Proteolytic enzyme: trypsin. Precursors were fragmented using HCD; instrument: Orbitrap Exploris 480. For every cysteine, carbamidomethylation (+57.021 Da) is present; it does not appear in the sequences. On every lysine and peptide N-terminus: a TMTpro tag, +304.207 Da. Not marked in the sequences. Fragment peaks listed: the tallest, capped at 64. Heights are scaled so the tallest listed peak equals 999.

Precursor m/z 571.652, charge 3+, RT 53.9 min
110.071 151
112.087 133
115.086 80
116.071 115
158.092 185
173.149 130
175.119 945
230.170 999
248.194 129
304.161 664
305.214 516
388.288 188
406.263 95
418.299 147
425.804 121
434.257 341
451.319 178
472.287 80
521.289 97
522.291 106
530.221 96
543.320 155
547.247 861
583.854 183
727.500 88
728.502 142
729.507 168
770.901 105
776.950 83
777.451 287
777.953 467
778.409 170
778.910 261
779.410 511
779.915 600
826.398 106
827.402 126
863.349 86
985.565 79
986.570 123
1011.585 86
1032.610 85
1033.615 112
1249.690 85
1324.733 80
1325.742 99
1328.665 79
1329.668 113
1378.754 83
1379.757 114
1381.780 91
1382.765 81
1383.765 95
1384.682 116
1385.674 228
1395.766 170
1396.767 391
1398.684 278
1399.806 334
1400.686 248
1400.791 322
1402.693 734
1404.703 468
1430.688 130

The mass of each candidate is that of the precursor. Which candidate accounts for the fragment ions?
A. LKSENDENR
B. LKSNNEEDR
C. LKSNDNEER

Final answer: C, LKSNDNEER. Totals of matched b and y ions: 4 for A, 4 for B and 7 for C.

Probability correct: 99%
Labelled peaks: y1 (175.119); y4 (547.247); y2 (304.161); cleaved tag (305.214); y1-NH3 (158.092); b5++ (583.854); b1 (418.299); R-NH3 immonium (112.087); b2++ (425.804); y4-NH3 (530.221); y7 (863.349)